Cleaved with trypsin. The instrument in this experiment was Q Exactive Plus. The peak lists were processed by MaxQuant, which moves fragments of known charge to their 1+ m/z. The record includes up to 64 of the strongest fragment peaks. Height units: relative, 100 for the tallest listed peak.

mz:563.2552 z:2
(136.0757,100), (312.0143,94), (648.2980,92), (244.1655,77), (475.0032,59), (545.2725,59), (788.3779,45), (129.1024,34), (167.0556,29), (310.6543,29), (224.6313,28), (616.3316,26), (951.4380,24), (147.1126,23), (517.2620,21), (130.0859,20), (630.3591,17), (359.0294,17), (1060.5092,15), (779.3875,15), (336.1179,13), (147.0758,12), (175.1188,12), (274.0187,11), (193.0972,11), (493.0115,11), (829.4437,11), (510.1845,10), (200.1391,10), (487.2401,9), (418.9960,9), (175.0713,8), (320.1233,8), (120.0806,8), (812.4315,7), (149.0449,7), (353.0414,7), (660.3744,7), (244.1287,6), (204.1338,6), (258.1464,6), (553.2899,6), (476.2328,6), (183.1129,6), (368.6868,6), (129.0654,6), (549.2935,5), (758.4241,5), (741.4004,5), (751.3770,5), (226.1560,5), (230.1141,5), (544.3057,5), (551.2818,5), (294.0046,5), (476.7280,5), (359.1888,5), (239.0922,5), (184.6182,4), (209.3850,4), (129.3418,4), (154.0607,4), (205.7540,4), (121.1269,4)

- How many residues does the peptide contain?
  10 amino acid residues.

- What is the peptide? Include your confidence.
  SSYD[+57.0215]VASDPK
Confidence: highly likely, 90%
Other contenders: none

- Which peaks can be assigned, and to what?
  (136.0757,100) imm. Y, (312.0143,94) n/a, (648.2980,92) n/a, (244.1655,77) y2, (475.0032,59) n/a, (545.2725,59) n/a, (788.3779,45) y7, (129.1024,34) y1-H2O, (167.0556,29) n/a, (310.6543,29) n/a, (224.6313,28) n/a, (616.3316,26) y6, (951.4380,24) y8, (147.1126,23) y1, (517.2620,21) y5, (130.0859,20) y1-NH3, (630.3591,17) n/a, (359.0294,17) n/a, (1060.5092,15) n/a, (779.3875,15) n/a, (336.1179,13) n/a, (147.0758,12) a2, (175.1188,12) n/a, (274.0187,11) n/a, (193.0972,11) n/a, (493.0115,11) n/a, (829.4437,11) n/a, (510.1845,10) b4, (200.1391,10) n/a, (487.2401,9) n/a, (418.9960,9) n/a, (175.0713,8) b2, (320.1233,8) b3-H2O, (120.0806,8) n/a, (812.4315,7) n/a, (149.0449,7) n/a, (353.0414,7) n/a, (660.3744,7) n/a, (244.1287,6) n/a, (204.1338,6) n/a, (258.1464,6) int. VAS, (553.2899,6) n/a, (476.2328,6) n/a, (183.1129,6) n/a, (368.6868,6) n/a, (129.0654,6) n/a, (549.2935,5) n/a, (758.4241,5) n/a, (741.4004,5) n/a, (751.3770,5) n/a, (226.1560,5) y2-H2O, (230.1141,5) n/a, (544.3057,5) n/a, (551.2818,5) n/a, (294.0046,5) n/a, (476.7280,5) n/a, (359.1888,5) y3, (239.0922,5) n/a, (184.6182,4) n/a, (209.3850,4) n/a, (129.3418,4) n/a, (154.0607,4) n/a, (205.7540,4) n/a, (121.1269,4) n/a

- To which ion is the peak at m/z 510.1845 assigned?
  The identity of the m/z 510.1845 peak is b4: the first 4 residues (SSYD), charge 1+.

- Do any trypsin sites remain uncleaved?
  No site was missed.

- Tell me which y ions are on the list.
  y1, y2, y3, y5, y6, y7 and y8.

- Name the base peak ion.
  The annotation at m/z 136.0757 is imm. Y, which stands for the immonium ion of tyrosine.